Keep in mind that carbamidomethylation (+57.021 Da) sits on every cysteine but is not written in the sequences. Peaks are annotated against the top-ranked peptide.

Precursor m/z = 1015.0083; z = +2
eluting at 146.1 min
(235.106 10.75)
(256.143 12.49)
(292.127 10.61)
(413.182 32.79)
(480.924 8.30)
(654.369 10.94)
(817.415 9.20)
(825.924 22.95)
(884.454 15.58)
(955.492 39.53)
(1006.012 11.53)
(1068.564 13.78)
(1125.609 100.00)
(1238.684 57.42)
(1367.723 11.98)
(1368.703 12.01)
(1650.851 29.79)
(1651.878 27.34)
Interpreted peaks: 1238.684 -> y11; 955.492 -> y8; 413.182 -> internal PWE; 1650.851 -> y14; 825.924 -> y14++; 884.454 -> y7; 1068.564 -> y9; 1367.723 -> y12; 1006.012 -> precursor-H2O++; 654.369 -> y5; 235.106 -> b2; 292.127 -> b3; 817.415 -> y14-NH3++
Possible identities:
1. YAGSPWELGLAETHQTLR [near certain]
Modifications: none
Formula: C91H137N25O28
Precursor mass error: -2.2 ppm
Cleavages seen: 9 of 17
Source protein: Glutamate synthase [NADPH] large chain (gltB, Q9HUD5)
Protein positions: 1039-1056
Order not fixed by the main ion series: Y1-A2, P5-W6, L8-G9, E12-T13, H14-R18

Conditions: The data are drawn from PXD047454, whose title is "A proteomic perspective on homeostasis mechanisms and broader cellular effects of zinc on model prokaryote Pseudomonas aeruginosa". Taxonomy: Pseudomonas aeruginosa PAO1. Conditions of this sample: material: cells; medium: M9 minimal medium; time: 16 h (mid-log phase). Protein digestion was performed with trypsin. The experiment used Q Exactive as its mass spectrometer.